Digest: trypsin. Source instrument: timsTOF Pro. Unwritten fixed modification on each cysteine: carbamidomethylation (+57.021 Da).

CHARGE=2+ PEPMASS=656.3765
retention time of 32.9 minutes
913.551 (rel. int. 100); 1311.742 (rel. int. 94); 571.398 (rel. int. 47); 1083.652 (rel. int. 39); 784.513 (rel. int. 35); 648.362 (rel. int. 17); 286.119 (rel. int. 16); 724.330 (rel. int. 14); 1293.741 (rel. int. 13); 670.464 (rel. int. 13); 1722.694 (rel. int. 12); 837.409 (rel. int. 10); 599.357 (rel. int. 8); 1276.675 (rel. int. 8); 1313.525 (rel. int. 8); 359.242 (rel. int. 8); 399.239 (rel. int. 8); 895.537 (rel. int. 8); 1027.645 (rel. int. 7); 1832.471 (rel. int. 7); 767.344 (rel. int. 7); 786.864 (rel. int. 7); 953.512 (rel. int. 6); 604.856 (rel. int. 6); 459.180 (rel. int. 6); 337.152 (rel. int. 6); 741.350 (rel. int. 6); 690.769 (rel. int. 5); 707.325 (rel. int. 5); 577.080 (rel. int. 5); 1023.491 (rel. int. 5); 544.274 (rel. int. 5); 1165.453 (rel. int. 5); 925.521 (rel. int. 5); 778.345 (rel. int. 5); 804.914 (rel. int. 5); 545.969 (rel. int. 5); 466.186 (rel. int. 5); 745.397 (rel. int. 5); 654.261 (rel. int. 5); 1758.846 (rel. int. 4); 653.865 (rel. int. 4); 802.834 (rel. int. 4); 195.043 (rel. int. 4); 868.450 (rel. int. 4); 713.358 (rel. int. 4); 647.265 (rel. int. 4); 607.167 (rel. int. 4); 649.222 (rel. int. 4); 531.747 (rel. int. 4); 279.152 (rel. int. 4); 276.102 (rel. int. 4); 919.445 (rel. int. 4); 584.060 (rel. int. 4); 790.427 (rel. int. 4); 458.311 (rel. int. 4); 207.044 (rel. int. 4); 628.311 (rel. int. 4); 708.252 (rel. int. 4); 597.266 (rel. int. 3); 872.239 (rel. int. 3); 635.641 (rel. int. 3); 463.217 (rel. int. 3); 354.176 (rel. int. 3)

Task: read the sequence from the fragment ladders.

At charge 2+, a precursor m/z of 656.3765 gives a neutral mass of 1310.738 Da.

From a start of water plus a proton (19.018), the y ions read from the C-terminal end:
y? 359.242: +340.224 = a gap of unknown composition
y? 458.311: +99.069 = V
y? 571.398: +113.087 = L/I
y? 670.464: +99.066 = V
y? 784.513: +114.049 = N
y? 913.551: +129.038 = E
y? 1083.652: +170.101 = a gap, perhaps A + V, or G + L/I
Going from the last y ion to the whole peptide (MH+): 228.09 = a gap, perhaps D + L/I, or E + V, or M + P, or N + N

Here is the b series, read from the N-terminus and starting from a proton (1.007):
b? 286.119: +285.112 = a gap of unknown composition
b? 741.350: +455.231 = a gap of unknown composition
b? 953.512: +212.162 = a gap, perhaps L/I + V
MH+ - H2O - last b ion: 340.22 = a gap of unknown composition

From b 286.119, y 1083.652 and the neutral mass: 57.02 = G
From b 286.119, y 913.551 and the neutral mass: 113.08 = L/I

Together the steps give <228.09>GLENVLV<340.224>, with each open stretch written as its mass. L = Leu or Ile.

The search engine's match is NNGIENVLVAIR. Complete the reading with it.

228.09 = NN (calculated 228.086)
340.224 = AIR (calculated 340.222)
The peptide's calculated mass is 1310.731 Da.

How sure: almost certain
Peak annotations:
y8: 913.551
precursor: 1311.742
y5: 571.398
y10: 1083.652
y7: 784.513
b3: 286.119
b7-17: 724.330
y6: 670.464
b8-17: 837.409
y11^2: 599.357
y3: 359.242
y8-18: 895.537
b9: 953.512
b7: 741.350
a9: 925.521
a7: 713.358
y4: 458.311